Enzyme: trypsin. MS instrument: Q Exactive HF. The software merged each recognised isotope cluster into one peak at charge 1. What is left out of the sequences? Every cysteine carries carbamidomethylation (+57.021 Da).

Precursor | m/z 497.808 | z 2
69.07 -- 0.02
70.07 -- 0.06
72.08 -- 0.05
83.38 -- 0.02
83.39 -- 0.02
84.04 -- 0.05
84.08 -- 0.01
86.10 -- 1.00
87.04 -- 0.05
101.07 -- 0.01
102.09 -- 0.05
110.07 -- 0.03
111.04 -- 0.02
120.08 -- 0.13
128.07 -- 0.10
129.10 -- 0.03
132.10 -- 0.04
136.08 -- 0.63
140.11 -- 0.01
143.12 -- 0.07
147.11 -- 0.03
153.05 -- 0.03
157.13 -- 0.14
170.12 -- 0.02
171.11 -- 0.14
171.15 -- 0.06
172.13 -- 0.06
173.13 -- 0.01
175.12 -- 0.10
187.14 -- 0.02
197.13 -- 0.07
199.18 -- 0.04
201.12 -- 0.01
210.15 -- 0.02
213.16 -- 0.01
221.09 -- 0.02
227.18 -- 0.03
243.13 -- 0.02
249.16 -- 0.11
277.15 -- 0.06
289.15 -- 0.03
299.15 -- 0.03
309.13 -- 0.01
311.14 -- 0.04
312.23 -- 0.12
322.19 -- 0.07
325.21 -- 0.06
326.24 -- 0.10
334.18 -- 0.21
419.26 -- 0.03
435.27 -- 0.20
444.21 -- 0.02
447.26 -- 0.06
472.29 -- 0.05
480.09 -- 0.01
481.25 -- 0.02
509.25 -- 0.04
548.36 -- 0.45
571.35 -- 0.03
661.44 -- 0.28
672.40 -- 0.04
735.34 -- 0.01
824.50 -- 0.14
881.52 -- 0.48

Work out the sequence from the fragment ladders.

Given a precursor m/z of 497.808 and a charge of 2+, the neutral mass equals 993.601 Da.

With water plus a proton (19.018) as the starting point, the y ladder from the C-terminus reads:
y1 175.12: +156.10 = R
y2 322.19: +147.07 = F
y3 435.27: +113.08 = L/I
y4 548.36: +113.09 = L/I
y5 661.44: +113.08 = L/I
y6 824.50: +163.06 = Y
y7 881.52: +57.02 = G
Last y -> MH+ (whole peptide): 113.09 = L/I

Stepping through the b ions from the N-terminus, beginning from a proton (1.007):
b2 171.11: +170.10 = possibly A + V, or G + L/I
b3 334.18: +163.07 = Y
b4 447.26: +113.08 = L/I

Calculated mass 993.601 Da; matched peptide IGYLLIFR. The ladders do not distinguish L from I.

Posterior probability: 99%
Annotated peaks: imm. L/I at 86.10; imm. F at 120.08; imm. Y at 136.08; a2 at 143.12; b2 at 171.11; y1 at 175.12; int. LL-CO at 199.18; int. GY at 221.09; int. LL at 227.18; int. YL-CO at 249.16; int. YL at 277.15; y2 at 322.19; b3 at 334.18; a4 at 419.26; y3 at 435.27; b4 at 447.26; y4 at 548.36; y5 at 661.44; y6 at 824.50; y7 at 881.52